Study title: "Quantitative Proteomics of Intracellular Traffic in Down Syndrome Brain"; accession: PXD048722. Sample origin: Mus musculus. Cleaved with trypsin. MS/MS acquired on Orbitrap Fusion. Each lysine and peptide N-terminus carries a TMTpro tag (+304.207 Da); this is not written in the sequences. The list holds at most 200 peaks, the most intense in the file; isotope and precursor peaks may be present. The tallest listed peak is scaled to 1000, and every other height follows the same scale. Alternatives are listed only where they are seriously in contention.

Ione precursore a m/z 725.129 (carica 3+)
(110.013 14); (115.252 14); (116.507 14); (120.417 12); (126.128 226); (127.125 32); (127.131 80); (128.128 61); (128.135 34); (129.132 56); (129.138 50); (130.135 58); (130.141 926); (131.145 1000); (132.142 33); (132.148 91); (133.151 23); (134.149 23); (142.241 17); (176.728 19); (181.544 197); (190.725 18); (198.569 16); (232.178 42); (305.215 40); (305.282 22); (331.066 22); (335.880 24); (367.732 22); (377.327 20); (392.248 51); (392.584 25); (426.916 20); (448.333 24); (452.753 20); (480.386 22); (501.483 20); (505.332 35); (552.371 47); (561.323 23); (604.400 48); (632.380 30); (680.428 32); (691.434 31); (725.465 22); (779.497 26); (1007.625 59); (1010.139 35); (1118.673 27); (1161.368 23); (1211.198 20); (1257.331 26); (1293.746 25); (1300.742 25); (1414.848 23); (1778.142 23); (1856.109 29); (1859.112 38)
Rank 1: SLVSKGTLVQTK [almost certain, 99%]
Monoisotopic mass: 2172.3663 Da
Matched intensity: 74%
Precursor neutral mass: 2172.365 Da
What each peak is: tag reporter = 126.128, tag reporter = 127.125, tag reporter = 127.131, tag reporter = 128.128, tag reporter = 128.135, tag reporter = 129.132, tag reporter = 129.138, tag reporter = 130.135, tag reporter = 130.141, tag reporter = 131.145, tag reporter = 132.142, tag reporter = 132.148, tag reporter = 133.151, tag reporter = 134.149, tag ion = 305.215, b1 = 392.248, b2 = 505.332, y2 = 552.371, b3 = 604.400, y3 = 680.428, b4 = 691.434, y4 = 779.497